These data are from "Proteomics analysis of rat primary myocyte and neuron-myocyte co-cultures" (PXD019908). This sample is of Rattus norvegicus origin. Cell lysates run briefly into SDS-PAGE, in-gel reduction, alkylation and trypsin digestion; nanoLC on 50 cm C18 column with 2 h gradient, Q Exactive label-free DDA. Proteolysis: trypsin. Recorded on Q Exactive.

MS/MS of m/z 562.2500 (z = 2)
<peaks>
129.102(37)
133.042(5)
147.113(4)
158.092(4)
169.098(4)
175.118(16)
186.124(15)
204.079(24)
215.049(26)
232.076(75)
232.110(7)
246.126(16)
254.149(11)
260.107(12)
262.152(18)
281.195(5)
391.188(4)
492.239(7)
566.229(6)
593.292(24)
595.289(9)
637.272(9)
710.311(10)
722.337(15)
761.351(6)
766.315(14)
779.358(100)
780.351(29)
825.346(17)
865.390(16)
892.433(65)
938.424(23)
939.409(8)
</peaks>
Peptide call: AC(cam)IGETTESR
Assignment confidence: 0.90
Chemical formula: C43H74N14O19S
Monoisotopic mass: 1122.4975 Da
Intensity explained: 57%
Protein match: Complement component C7 (C7, A0ABK0M8W6)
Species: Rattus norvegicus
Order taken from the database: A1-C2
Peaks accounted for: [(133.042, "imm(C(cam))"), (158.092, "y1-17"), (175.118, "y1"), (204.079, "a2"), (232.076, "b2"), (262.152, "y2"), (391.188, "y3"), (492.239, "y4"), (593.292, "y5"), (722.337, "y6"), (761.351, "y7-18"), (779.358, "y7"), (892.433, "y8")]